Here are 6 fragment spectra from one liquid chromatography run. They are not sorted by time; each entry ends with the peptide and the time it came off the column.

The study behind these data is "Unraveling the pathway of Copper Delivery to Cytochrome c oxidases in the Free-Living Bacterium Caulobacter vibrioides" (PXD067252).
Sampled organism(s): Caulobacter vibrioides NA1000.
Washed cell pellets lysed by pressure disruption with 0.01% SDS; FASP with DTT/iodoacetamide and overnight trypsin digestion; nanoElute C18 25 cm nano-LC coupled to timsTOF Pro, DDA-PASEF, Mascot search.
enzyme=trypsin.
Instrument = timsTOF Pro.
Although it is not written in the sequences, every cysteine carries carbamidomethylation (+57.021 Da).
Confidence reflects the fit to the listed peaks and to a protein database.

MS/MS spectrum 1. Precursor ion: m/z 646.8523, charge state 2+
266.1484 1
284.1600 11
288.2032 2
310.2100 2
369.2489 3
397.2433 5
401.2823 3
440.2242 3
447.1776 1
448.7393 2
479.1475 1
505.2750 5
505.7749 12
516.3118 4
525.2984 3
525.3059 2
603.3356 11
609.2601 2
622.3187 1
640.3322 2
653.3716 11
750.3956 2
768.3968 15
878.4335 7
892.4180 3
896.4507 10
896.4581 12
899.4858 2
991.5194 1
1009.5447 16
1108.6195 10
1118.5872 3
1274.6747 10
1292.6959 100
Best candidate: SPVLQDHDLIR
Est. probability: 99%
Other possibilities: nothing close
Fragment assignments:
266.1484 1 b3-H2O
284.1600 11 b3
288.2032 2 y2
310.2100 2 internal PVL
369.2489 3 a4
397.2433 5 b4
401.2823 3 y3
440.2242 3 y7-NH3++
447.1776 1 none
448.7393 2 y7++
479.1475 1 none
505.2750 5 y8++
505.7749 12 none
516.3118 4 y4
525.2984 3 none
525.3059 2 b5
603.3356 11 y10++
609.2601 2 none
622.3187 1 b6-H2O
640.3322 2 b6
653.3716 11 y5
750.3956 2 y6-H2O
768.3968 15 y6
878.4335 7 y7-H2O
892.4180 3 b8
896.4507 10 none
896.4581 12 y7
899.4858 2 none
991.5194 1 y8-H2O
1009.5447 16 y8
1108.6195 10 y9
1118.5872 3 b10
1274.6747 10 none
1292.6959 100 p
Retention time: 28.3 min

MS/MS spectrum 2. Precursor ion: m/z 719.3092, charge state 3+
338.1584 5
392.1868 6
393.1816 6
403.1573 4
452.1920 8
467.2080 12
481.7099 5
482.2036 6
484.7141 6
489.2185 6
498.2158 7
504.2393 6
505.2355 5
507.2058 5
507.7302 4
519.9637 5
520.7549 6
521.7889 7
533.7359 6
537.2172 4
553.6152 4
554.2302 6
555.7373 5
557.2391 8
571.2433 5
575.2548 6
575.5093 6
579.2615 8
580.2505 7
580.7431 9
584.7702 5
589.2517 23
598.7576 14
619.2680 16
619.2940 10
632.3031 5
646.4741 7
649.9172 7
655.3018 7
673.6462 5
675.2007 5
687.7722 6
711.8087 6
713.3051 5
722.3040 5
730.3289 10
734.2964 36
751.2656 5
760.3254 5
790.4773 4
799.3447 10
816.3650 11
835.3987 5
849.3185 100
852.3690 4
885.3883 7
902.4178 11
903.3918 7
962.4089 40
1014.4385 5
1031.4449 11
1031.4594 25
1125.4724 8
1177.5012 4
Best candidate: TGNGHVYSSQYIDDDEAER
Est. probability: 99%
Other possibilities: nothing close
Fragment assignments:
338.1584 5 none
392.1868 6 none
393.1816 6 none
403.1573 4 none
452.1920 8 none
467.2080 12 b5
481.7099 5 y8++
482.2036 6 none
484.7141 6 none
489.2185 6 none
498.2158 7 none
504.2393 6 y4
505.2355 5 none
507.2058 5 internal YIDD
507.7302 4 none
519.9637 5 none
520.7549 6 none
521.7889 7 none
533.7359 6 none
537.2172 4 none
553.6152 4 none
554.2302 6 y9-H2O++
555.7373 5 none
557.2391 8 none
571.2433 5 none
575.2548 6 none
575.5093 6 none
579.2615 8 none
580.2505 7 none
580.7431 9 none
584.7702 5 none
589.2517 23 b11-NH3++
598.7576 14 none
619.2680 16 y5
619.2940 10 none
632.3031 5 none
646.4741 7 none
649.9172 7 none
655.3018 7 none
673.6462 5 none
675.2007 5 none
687.7722 6 none
711.8087 6 b13++
713.3051 5 p-H2O+++
722.3040 5 none
730.3289 10 none
734.2964 36 y6
751.2656 5 none
760.3254 5 b14-H2O++
790.4773 4 none
799.3447 10 b8-NH3
816.3650 11 b8
835.3987 5 none
849.3185 100 y7
852.3690 4 none
885.3883 7 b9-H2O
902.4178 11 none
903.3918 7 b9
962.4089 40 y8
1014.4385 5 b10-NH3
1031.4449 11 none
1031.4594 25 b10
1125.4724 8 y9
1177.5012 4 b11-NH3
Retention time: 23.0 min

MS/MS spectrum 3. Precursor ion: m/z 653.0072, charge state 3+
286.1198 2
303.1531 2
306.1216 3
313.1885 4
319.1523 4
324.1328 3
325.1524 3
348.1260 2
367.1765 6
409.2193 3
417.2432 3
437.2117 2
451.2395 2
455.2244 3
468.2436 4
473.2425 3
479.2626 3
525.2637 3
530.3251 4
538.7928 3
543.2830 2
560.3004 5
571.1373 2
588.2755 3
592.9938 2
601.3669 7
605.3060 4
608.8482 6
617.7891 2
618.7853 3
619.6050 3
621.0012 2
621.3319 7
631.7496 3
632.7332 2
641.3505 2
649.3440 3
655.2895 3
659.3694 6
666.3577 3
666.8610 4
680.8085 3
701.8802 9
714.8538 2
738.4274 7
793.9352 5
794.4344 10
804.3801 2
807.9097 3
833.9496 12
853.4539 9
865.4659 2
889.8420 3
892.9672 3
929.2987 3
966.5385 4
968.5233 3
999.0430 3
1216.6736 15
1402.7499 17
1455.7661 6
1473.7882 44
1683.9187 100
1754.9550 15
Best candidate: SDAPIAADHILDHALIER
Est. probability: 99%
Other possibilities: nothing close
Fragment assignments:
286.1198 2 none
303.1531 2 none
306.1216 3 none
313.1885 4 none
319.1523 4 none
324.1328 3 internal ADH
325.1524 3 none
348.1260 2 none
367.1765 6 none
409.2193 3 none
417.2432 3 y3
437.2117 2 internal ADHI
451.2395 2 none
455.2244 3 none
468.2436 4 internal PIAAD
473.2425 3 none
479.2626 3 internal DHIL
525.2637 3 none
530.3251 4 y4
538.7928 3 none
543.2830 2 none
560.3004 5 none
571.1373 2 none
588.2755 3 none
592.9938 2 none
601.3669 7 y5
605.3060 4 internal PIAADH
608.8482 6 y10++
617.7891 2 none
618.7853 3 none
619.6050 3 none
621.0012 2 none
621.3319 7 none
631.7496 3 none
632.7332 2 none
641.3505 2 none
649.3440 3 none
655.2895 3 none
659.3694 6 none
666.3577 3 y11++
666.8610 4 y11++ isotope
680.8085 3 none
701.8802 9 y12++
714.8538 2 none
738.4274 7 y6
793.9352 5 y14++
794.4344 10 none
804.3801 2 none
807.9097 3 none
833.9496 12 y15-NH3++
853.4539 9 y7
865.4659 2 none
889.8420 3 none
892.9672 3 none
929.2987 3 none
966.5385 4 y8
968.5233 3 none
999.0430 3 none
1216.6736 15 y10
1402.7499 17 y12
1455.7661 6 y13-H2O
1473.7882 44 y13
1683.9187 100 y15
1754.9550 15 y16
Retention time: 37.3 min

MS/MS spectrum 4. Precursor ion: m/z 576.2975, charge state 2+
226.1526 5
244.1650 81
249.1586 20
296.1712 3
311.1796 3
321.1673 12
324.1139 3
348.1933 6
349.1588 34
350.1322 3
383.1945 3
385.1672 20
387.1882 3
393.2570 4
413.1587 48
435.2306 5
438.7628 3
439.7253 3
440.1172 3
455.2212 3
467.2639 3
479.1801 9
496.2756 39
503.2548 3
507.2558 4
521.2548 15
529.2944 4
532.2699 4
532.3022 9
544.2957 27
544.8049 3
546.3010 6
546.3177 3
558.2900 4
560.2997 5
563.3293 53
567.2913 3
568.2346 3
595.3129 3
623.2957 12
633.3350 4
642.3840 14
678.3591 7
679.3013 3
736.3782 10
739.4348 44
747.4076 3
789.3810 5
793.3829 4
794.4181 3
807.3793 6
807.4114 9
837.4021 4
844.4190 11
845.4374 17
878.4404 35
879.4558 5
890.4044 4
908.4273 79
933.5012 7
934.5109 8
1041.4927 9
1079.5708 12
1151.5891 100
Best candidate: AM[Oxidation]GHPILGDPK
Est. probability: 99%
Other possibilities: nothing close
Fragment assignments:
226.1526 5 y2-H2O
244.1650 81 y2
249.1586 20 none
296.1712 3 none
311.1796 3 none
321.1673 12 none
324.1139 3 none
348.1933 6 none
349.1588 34 b4-CH4SO
350.1322 3 none
383.1945 3 internal LGDP
385.1672 20 a4
387.1882 3 none
393.2570 4 none
413.1587 48 b4
435.2306 5 none
438.7628 3 none
439.7253 3 none
440.1172 3 none
455.2212 3 none
467.2639 3 y9++
479.1801 9 none
496.2756 39 internal PILGD
503.2548 3 none
507.2558 4 none
521.2548 15 none
529.2944 4 y5
532.2699 4 y10-NH3++
532.3022 9 none
544.2957 27 p-CH4SO++
544.8049 3 none
546.3010 6 none
546.3177 3 none
558.2900 4 none
560.2997 5 none
563.3293 53 none
567.2913 3 p-H2O++
568.2346 3 none
595.3129 3 none
623.2957 12 b6
633.3350 4 none
642.3840 14 y6
678.3591 7 none
679.3013 3 none
736.3782 10 b7
739.4348 44 y7
747.4076 3 none
789.3810 5 none
793.3829 4 none
794.4181 3 none
807.3793 6 none
807.4114 9 none
837.4021 4 none
844.4190 11 none
845.4374 17 none
878.4404 35 none
879.4558 5 none
890.4044 4 none
908.4273 79 b9
933.5012 7 none
934.5109 8 none
1041.4927 9 none
1079.5708 12 none
1151.5891 100 p
Retention time: 18.9 min

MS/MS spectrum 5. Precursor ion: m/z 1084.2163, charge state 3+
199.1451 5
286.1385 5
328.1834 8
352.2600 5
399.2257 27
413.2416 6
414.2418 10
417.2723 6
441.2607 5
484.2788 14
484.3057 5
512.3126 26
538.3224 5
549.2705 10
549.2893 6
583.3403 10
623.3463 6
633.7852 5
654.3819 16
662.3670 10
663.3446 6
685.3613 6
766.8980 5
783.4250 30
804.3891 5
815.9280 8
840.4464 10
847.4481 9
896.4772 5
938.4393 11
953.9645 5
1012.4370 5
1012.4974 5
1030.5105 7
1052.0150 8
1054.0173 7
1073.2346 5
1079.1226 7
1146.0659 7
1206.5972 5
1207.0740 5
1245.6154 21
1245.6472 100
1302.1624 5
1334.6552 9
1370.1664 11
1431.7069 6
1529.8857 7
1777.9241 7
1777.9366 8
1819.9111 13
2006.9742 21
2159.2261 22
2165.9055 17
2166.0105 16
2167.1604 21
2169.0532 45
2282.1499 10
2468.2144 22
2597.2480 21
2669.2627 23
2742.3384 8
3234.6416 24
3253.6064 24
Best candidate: VVEALAAEGEIIDHCIVGEPTSANLLGDMVK
Est. probability: 99%
Other possibilities: nothing close
Fragment assignments:
199.1451 5 b2
286.1385 5 internal VGE
328.1834 8 b3
352.2600 5 none
399.2257 27 b4
413.2416 6 internal VEAL
414.2418 10 none
417.2723 6 none
441.2607 5 none
484.2788 14 none
484.3057 5 none
512.3126 26 b5
538.3224 5 none
549.2705 10 y5
549.2893 6 none
583.3403 10 b6
623.3463 6 none
633.7852 5 none
654.3819 16 b7
662.3670 10 y6
663.3446 6 none
685.3613 6 none
766.8980 5 none
783.4250 30 b8
804.3891 5 b15++
815.9280 8 none
840.4464 10 b9
847.4481 9 none
896.4772 5 none
938.4393 11 none
953.9645 5 none
1012.4370 5 none
1012.4974 5 none
1030.5105 7 y10-NH3
1052.0150 8 b20++
1054.0173 7 none
1073.2346 5 none
1079.1226 7 none
1146.0659 7 b22++
1206.5972 5 none
1207.0740 5 none
1245.6154 21 none
1245.6472 100 y12
1302.1624 5 none
1334.6552 9 y25++
1370.1664 11 y26++
1431.7069 6 y14
1529.8857 7 none
1777.9241 7 none
1777.9366 8 none
1819.9111 13 b17
2006.9742 21 none
2159.2261 22 none
2165.9055 17 none
2166.0105 16 none
2167.1604 21 none
2169.0532 45 y20
2282.1499 10 y21
2468.2144 22 y23
2597.2480 21 y24
2669.2627 23 none
2742.3384 8 b27-NH3
3234.6416 24 none
3253.6064 24 none
Retention time: 45.6 min

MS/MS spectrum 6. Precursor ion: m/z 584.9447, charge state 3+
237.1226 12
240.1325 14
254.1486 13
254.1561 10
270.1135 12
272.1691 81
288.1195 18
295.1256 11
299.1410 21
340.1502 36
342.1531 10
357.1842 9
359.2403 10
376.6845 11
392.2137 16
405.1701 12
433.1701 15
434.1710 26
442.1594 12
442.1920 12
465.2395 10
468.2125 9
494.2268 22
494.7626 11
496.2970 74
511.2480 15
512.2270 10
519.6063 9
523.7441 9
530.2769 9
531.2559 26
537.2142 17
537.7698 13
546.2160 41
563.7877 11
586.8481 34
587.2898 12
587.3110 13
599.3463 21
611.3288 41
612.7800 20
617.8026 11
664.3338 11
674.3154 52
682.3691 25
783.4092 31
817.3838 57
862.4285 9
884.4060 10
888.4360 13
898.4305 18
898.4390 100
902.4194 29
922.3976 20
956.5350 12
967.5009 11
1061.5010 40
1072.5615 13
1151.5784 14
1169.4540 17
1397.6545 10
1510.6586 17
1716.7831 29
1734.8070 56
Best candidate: QLDATYYDTADHALR
Est. probability: 99%
Other possibilities: nothing close
Fragment assignments:
237.1226 12 none
240.1325 14 none
254.1486 13 none
254.1561 10 none
270.1135 12 none
272.1691 81 none
288.1195 18 internal DAT
295.1256 11 none
299.1410 21 none
340.1502 36 b3-NH3
342.1531 10 none
357.1842 9 none
359.2403 10 y3
376.6845 11 none
392.2137 16 y7++
405.1701 12 none
433.1701 15 none
434.1710 26 none
442.1594 12 internal YYD
442.1920 12 none
465.2395 10 none
468.2125 9 none
494.2268 22 none
494.7626 11 none
496.2970 74 y4
511.2480 15 b5-H2O
512.2270 10 b5-NH3
519.6063 9 none
523.7441 9 none
530.2769 9 none
531.2559 26 y9++
537.2142 17 none
537.7698 13 none
546.2160 41 none
563.7877 11 none
586.8481 34 none
587.2898 12 none
587.3110 13 none
599.3463 21 none
611.3288 41 y5
612.7800 20 y10++
617.8026 11 none
664.3338 11 none
674.3154 52 b6-H2O
682.3691 25 y6
783.4092 31 y7
817.3838 57 none
862.4285 9 none
884.4060 10 none
888.4360 13 none
898.4305 18 none
898.4390 100 y8
902.4194 29 none
922.3976 20 none
956.5350 12 none
967.5009 11 none
1061.5010 40 y9
1072.5615 13 none
1151.5784 14 none
1169.4540 17 none
1397.6545 10 none
1510.6586 17 none
1716.7831 29 none
1734.8070 56 none
Retention time: 30.0 min